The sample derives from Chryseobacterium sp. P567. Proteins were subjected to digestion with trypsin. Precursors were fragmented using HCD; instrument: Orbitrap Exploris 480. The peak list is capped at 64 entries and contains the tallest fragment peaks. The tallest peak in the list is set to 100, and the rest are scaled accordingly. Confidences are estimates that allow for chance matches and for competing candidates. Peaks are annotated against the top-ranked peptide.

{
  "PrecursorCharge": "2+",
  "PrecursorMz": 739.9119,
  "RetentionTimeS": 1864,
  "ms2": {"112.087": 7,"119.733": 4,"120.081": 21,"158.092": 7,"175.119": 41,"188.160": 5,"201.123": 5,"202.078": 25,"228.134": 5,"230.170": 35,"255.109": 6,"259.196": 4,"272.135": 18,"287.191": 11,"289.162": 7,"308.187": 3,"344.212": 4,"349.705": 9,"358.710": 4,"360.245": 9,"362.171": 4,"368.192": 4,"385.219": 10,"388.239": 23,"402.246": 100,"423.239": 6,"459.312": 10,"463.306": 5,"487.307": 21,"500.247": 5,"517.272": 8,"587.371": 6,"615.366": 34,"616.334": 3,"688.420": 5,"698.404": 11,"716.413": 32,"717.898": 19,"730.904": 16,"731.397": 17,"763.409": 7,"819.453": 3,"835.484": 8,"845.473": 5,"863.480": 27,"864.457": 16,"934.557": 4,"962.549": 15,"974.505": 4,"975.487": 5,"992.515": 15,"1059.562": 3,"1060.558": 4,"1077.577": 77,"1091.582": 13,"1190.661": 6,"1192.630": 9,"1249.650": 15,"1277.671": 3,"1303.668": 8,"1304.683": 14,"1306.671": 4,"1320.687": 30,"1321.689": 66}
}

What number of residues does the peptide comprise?
Residue count: 11.

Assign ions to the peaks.
y3 at 402.246, b8 at 1077.577, y1 at 175.119, tag ion at 230.170, b4 at 615.366, b5 at 716.413, b6 at 863.480, b2 at 388.239, b3 at 487.307, immonium F at 120.081, y2-NH3 at 272.135, prec-NH3^2 at 731.397, y7 at 864.457, prec-H2O^2 at 730.904, y8 at 992.515, b7 at 962.549, y9 at 1091.582, b5-H2O at 698.404, b1 at 287.191, a3 at 459.312, y3-NH3 at 385.219, a2 at 360.245, y10 at 1192.630, y4 at 517.272, a6 at 835.484, y6 at 763.409, immonium R-NH3 at 112.087, y2 at 289.162, y1-NH3 at 158.092, b9 at 1190.661, a4 at 587.371, a5 at 688.420, y4-NH3 at 500.247, int VQ at 228.134, b6-H2O at 845.473, int TV at 201.123, y8-NH3 at 975.487, a1 at 259.196, int FVD at 362.171, a7 at 934.557, b8-NH3 at 1060.558, y8-H2O at 974.505, b8-H2O at 1059.562

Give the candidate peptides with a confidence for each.
1. [+229.1629]-GTVQTFVDLNR: 99%

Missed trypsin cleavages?
Count: 0.

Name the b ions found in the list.
b1, b2, b3, b4, b5, b6, b7, b8 and b9.

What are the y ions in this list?
y1, y2, y3, y4, y6, y7, y8, y9 and y10.

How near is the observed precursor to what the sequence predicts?
Since the calculated m/z is 739.9119, the error works out to 0.0 ppm.